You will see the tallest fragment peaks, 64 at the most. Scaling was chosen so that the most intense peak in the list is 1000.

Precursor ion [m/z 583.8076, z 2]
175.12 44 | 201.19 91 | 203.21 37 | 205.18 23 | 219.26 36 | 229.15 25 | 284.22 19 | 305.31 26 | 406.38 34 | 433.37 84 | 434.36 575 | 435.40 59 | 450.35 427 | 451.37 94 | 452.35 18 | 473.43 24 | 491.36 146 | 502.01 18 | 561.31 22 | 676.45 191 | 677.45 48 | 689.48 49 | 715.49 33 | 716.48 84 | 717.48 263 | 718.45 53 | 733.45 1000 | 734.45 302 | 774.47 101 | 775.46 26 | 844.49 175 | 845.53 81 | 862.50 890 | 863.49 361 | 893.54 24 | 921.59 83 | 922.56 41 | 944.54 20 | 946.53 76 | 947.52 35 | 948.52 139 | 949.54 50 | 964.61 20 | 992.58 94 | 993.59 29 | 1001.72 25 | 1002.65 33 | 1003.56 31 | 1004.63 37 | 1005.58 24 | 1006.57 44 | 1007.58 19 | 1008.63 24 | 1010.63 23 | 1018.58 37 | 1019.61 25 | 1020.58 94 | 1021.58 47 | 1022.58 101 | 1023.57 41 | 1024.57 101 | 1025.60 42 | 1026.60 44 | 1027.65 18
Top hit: [iTRAQ8plex]-EGPEGFAR (0.99)
Theoretical neutral mass: 1165.6034 Da
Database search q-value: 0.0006
Precursor neutral mass: 1165.601 Da
Stretches of unproven order: P3-E4
Peak annotations:
* 733.45 = y7
* 434.36 = b1
* 450.35 = y4
* 734.45 = y7+i
* 717.48 = b4
* 676.45 = y6
* 491.36 = b2
* 774.47 = b5
* 992.58 = b7
* 451.37 = y4+i
* 716.48 = y7-NH3
* 433.37 = y4-NH3
* 921.59 = b6
* 435.40 = b1+i
* 718.45 = b4+i
* 689.48 = a4
* 677.45 = y6+i
* 175.12 = y1
* 922.56 = b6+i
* 406.38 = a1
* 715.49 = y7-H2O
* 993.59 = b7+i
* 775.46 = b5+i
* 229.15 = y2-NH3
* 893.54 = a6
* 473.43 = b2-H2O
* 561.31 = y5-H2O
* 964.61 = a7

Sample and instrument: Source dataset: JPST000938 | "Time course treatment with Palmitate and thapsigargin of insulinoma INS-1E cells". Organism(s): Rattus rattus. The digesting enzyme was trypsin. Instrument: LTQ Orbitrap Velos (fragmentation by CID). Fragment masses are of low resolution, good to about 0.5 m/z.